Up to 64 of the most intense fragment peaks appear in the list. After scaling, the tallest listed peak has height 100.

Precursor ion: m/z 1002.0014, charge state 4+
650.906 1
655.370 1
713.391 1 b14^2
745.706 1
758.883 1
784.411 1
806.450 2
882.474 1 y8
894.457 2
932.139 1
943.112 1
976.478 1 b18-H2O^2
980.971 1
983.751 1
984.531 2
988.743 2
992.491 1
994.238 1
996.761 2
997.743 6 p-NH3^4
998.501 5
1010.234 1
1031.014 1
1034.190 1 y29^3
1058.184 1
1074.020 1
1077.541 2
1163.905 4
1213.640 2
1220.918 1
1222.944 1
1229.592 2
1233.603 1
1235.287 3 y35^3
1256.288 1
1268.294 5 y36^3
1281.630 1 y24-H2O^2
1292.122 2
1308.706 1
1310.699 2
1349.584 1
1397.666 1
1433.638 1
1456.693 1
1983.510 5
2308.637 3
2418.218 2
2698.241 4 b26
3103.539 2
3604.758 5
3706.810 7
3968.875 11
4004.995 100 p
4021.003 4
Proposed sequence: TTVTNFGLAHVANVDPFYNTALAGSNPNLTSPLSFGFK, carrying a sodium ion in place of a proton (+21.982 Da) at an undetermined site [toss-up, 40%]; else NNFKTTDSLFFKPQMFRDAQIGM(ox)QHSIPISTNFK [long shot, 5%]
Neutral mass: 4003.976 Da

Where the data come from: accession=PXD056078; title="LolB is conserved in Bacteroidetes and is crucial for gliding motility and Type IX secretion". The origin of the sample is Flavobacterium johnsoniae. The digesting enzyme was trypsin. The mass spectrometer was timsTOF Pro.